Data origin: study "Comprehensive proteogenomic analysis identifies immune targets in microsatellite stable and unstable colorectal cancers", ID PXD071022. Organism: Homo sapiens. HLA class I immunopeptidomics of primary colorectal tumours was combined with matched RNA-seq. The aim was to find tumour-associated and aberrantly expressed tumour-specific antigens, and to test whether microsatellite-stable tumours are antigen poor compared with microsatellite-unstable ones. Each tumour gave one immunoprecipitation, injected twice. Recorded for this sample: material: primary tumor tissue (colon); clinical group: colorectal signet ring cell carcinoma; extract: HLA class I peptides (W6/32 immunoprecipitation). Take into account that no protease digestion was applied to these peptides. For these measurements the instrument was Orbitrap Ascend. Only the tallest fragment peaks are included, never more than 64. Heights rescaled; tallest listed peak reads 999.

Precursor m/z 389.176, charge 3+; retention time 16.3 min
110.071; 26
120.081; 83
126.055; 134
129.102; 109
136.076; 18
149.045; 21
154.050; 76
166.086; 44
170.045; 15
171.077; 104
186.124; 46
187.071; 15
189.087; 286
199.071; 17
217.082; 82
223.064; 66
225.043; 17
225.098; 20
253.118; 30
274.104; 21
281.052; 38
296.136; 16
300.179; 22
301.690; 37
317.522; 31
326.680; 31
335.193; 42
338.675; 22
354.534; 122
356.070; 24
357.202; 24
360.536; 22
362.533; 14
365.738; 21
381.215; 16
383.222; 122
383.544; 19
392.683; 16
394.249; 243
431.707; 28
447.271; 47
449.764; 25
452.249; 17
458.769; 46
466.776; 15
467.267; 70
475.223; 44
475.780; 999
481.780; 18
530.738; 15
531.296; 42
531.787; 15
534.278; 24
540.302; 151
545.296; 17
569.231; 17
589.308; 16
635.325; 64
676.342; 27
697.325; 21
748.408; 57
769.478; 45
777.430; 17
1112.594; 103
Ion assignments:
166.086	y1 +F
253.118	y2 +S
381.215	y3 +K
452.249	y4 +A
589.308	y5 +H
676.342	y6 +S
338.675	y6++
431.707	y8++ +GE
475.223	y9++ +S
217.082	b2 +SE
530.738	y10-H2O++
199.071	b2-H2O
189.087	a2
110.071	imm(H)
120.081	imm(F)
Assignment: SESGESHAKSF, probability 0.99
PTMs: none; Calculated mass: 1164.5047 Da; Intensity explained: 19%; Bond coverage: 8 of 10; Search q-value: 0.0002; Protein: Double-stranded RNA-specific editase 1 (ADARB1, P78563); Protein positions: 253-263; Measured neutral mass: 1164.506 Da; Order not shown by the fragments: S1-E2, G4-E5